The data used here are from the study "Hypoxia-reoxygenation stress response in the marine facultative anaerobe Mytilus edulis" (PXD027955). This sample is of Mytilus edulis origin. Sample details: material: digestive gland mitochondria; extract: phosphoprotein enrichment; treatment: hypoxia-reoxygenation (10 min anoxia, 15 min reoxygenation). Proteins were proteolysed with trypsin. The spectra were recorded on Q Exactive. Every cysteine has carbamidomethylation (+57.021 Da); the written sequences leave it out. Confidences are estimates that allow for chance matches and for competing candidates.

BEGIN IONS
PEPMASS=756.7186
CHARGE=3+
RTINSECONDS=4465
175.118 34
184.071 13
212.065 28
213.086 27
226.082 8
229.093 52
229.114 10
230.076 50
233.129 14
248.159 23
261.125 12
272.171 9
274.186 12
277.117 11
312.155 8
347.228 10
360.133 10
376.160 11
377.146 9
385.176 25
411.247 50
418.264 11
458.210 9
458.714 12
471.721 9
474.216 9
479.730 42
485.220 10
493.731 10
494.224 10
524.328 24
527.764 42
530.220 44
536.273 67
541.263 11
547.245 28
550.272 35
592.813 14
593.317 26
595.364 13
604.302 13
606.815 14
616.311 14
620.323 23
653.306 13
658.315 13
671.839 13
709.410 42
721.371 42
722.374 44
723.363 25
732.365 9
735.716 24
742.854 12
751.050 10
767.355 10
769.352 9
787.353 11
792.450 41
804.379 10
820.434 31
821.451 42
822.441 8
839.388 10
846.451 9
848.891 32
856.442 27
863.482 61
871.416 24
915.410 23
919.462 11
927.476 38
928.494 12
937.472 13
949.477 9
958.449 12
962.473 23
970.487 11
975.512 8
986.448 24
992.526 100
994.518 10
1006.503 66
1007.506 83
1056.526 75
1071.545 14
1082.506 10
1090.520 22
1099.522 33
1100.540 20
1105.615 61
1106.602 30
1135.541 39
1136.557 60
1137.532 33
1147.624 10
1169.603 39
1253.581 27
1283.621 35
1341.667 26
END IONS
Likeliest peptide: DREEKEQALIEAM[Oxidation]NAIHVR 99%
Theoretical neutral mass: 2267.1328 Da | Error: +0.5 ppm | Intensity explained: 35% | Bonds covered: 15 of 18 | Protein: RDX (MEDL_36806, A0A8S3T3C9) | Location: 448-466 | Order not shown by the fragments: D1-E4
Explained peaks:
175.12,y(1)
274.19,y(2)
385.18,b(6)-H2O^2+
411.25,y(3)
458.21,b(7)^2+
485.22,b(8)-NH3^2+
493.73,b(8)^2+
524.33,y(4)
530.22,b(4)
541.26,b(9)-H2O^2+
550.27,b(9)^2+
595.36,y(5)
606.82,b(10)^2+
658.32,b(5)
709.41,y(6)
751.05,parent-NH3^3+
769.35,b(6)-H2O
787.35,b(6)
856.44,y(7)
863.48,y(8)-CH4SO
915.41,b(7)
927.48,y(8)
958.45,a(8)
986.45,b(8)
992.53,y(9)-CH4SO
1056.53,y(9)
1071.55,a(9)
1082.51,b(9)-NH3
1099.52,b(9)
1169.60,y(10)
1341.67,b(11)